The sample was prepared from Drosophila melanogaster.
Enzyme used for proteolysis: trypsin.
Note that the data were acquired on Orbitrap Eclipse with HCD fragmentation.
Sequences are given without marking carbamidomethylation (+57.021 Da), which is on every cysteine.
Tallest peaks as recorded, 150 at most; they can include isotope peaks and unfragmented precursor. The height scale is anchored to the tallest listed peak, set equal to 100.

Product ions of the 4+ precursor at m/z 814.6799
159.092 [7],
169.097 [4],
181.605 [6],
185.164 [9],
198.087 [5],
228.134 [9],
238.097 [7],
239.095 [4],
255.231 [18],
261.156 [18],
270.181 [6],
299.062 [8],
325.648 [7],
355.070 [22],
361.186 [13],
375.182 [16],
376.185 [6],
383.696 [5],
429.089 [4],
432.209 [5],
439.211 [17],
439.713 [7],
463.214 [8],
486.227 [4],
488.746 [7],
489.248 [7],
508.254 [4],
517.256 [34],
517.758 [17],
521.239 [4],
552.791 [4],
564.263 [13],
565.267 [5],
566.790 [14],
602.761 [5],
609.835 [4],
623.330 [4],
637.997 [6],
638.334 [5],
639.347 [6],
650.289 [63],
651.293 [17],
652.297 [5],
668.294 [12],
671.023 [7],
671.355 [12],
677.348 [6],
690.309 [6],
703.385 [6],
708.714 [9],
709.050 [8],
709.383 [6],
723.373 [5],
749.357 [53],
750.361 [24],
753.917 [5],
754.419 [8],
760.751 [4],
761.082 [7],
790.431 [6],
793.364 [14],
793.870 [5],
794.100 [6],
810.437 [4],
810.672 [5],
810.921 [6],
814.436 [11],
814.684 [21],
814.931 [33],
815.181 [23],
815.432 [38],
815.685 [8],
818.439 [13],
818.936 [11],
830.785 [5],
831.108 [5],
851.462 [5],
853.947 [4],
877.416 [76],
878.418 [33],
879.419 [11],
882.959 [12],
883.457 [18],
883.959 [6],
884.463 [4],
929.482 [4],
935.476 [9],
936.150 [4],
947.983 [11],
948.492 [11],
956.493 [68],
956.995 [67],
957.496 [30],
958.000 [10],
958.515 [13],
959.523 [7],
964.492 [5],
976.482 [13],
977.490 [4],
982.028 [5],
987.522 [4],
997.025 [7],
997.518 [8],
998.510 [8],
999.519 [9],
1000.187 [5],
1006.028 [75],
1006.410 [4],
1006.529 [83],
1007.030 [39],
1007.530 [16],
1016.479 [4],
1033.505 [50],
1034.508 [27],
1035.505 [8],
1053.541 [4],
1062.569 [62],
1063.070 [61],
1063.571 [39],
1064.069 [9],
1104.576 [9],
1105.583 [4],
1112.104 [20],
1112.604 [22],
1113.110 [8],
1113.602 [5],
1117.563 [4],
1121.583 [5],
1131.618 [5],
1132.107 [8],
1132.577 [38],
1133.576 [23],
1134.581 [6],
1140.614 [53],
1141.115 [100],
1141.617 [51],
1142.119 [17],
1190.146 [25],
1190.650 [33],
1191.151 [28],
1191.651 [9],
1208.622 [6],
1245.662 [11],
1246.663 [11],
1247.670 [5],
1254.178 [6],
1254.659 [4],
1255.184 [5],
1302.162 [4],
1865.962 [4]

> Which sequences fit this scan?
SRGFSDVQVGVIVFEETKRYPALLTSDGGK
P(correct): 0.99

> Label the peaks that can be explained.
| m/z | ion |
|---|---|
| 169.097 | PA internal |
| 228.134 | VQ internal |
| 261.156 | y3 |
| 270.181 | GVI internal |
| 325.648 | b6^2+ |
| 375.182 | b7^2+ |
| 376.185 | VFE internal |
| 439.211 | b8^2+ |
| 439.713 | b8^2+ M+1 |
| 463.214 | y5 |
| 488.746 | b9^2+ |
| 489.248 | b9^2+ M+1 |
| 508.254 | b10-H2O^2+ |
| 517.256 | b10^2+ |
| 517.758 | b10^2+ M+1 |
| 564.263 | y6 |
| 565.267 | y6 M+1 |
| 566.790 | b11^2+ |
| 623.330 | b12^2+ |
| 637.997 | y17^3+ |
| 638.334 | y17^3+ M+1 |
| 639.347 | y12^2+ |
| 650.289 | b6 |
| 651.293 | b6 M+1 |
| 652.297 | b6 M+2 |
| 671.023 | y18^3+ |
| 671.355 | y18^3+ M+1 |
| 677.348 | y7 |
| 708.714 | y19^3+ |
| 709.050 | y19^3+ M+1 |
| 709.383 | y19^3+ M+2 |
| 749.357 | b7 |
| 750.361 | b7 M+1 |
| 753.917 | y14^2+ |
| 754.419 | y14^2+ M+1 |
| 760.751 | y21^3+ |
| 761.082 | y21^3+ M+1 |
| 790.431 | y8 |
| 810.921 | b15^2+ |
| 814.684 | precursor^4+ |
| 814.931 | precursor^4+ M+1 |
| 815.181 | precursor^4+ M+2 |
| 815.432 | precursor^4+ M+3 |
| 818.439 | y15^2+ |
| 818.936 | y15^2+ M+1 |
| 877.416 | b8 |
| 878.418 | b8 M+1 |
| 879.419 | b8 M+2 |
| 882.959 | y16^2+ |
| 883.457 | y16^2+ M+1 |
| 883.959 | y16^2+ M+2 |
| 884.463 | y16^2+ M+3 |
| 947.983 | y17-NH3^2+ |
| 948.492 | a9 |
| 956.493 | y17^2+ |
| 956.995 | y17^2+ M+1 |
| 957.496 | y17^2+ M+2 |
| 958.000 | y17^2+ M+3 |
| 958.515 | y10 |
| 959.523 | y10 M+1 |
| 976.482 | b9 |
| 977.490 | b9 M+1 |
| 997.025 | y18-H2O^2+ |
| 997.518 | y18-H2O^2+ M+1 |
| 1006.028 | y18^2+ |
| 1006.529 | y18^2+ M+1 |
| 1007.030 | y18^2+ M+2 |
| 1007.530 | y18^2+ M+3 |
| 1016.479 | b10-NH3 |
| 1033.505 | b10 |
| 1034.508 | b10 M+1 |
| 1035.505 | b10 M+2 |
| 1062.569 | y19^2+ |
| 1063.070 | y19^2+ M+1 |
| 1063.571 | y19^2+ M+2 |
| 1064.069 | y19^2+ M+3 |
| 1104.576 | a11 |
| 1105.583 | a11 M+1 |
| 1112.104 | y20^2+ |
| 1112.604 | y20^2+ M+1 |
| 1113.110 | y20^2+ M+2 |
| 1113.602 | y20^2+ M+3 |
| 1121.583 | y11 |
| 1131.618 | y21-H2O^2+ |
| 1132.107 | y21-NH3^2+ |
| 1132.577 | b11 |
| 1133.576 | b11 M+1 |
| 1134.581 | b11 M+2 |
| 1140.614 | y21^2+ |
| 1141.115 | y21^2+ M+1 |
| 1141.617 | y21^2+ M+2 |
| 1142.119 | y21^2+ M+3 |
| 1190.146 | y22^2+ |
| 1190.650 | y22^2+ M+1 |
| 1191.151 | y22^2+ M+2 |
| 1191.651 | y22^2+ M+3 |
| 1245.662 | b12 |
| 1246.663 | b12 M+1 |
| 1247.670 | b12 M+2 |
| 1254.178 | y23^2+ |

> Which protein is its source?
Apolipophorins (apolpp, Q9V496), residues 3091 to 3120 (shared; other genes: 1).